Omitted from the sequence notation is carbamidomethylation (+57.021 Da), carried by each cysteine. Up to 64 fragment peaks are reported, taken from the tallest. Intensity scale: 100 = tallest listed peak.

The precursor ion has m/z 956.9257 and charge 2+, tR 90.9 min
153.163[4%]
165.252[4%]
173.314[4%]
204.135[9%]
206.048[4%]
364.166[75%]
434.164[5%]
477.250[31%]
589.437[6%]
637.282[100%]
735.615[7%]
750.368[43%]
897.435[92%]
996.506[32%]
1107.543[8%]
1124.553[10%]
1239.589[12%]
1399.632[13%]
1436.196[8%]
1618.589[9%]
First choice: LDNGNCDQVFICICGK
Assignment confidence: 99%
Calculated mass: 1911.8277 Da
Error: +4.8 ppm
Cleavages seen: 10 of 15
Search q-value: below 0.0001
Source protein: T-cell surface glycoprotein YE1/48 (Klra1, P20937)
Observed mass: 1911.837 Da
Residues whose order the peaks leave open: L1-N5, G15-K16
Fragment matches:
mz,ion
204.14,y2
364.17,y3
477.25,y4
637.28,y5
750.37,y6
897.44,y7
996.51,y8
1107.54,y9-NH3
1124.55,y9
1239.59,y10
1399.63,y11

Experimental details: The sample material stems from Mus musculus. Conditions of this sample: strain: EL4; tumor type: T cell lymphoma; extract: membrane-enriched fraction. Protein cleavage by trypsin. These are HCD spectra acquired on Q Exactive.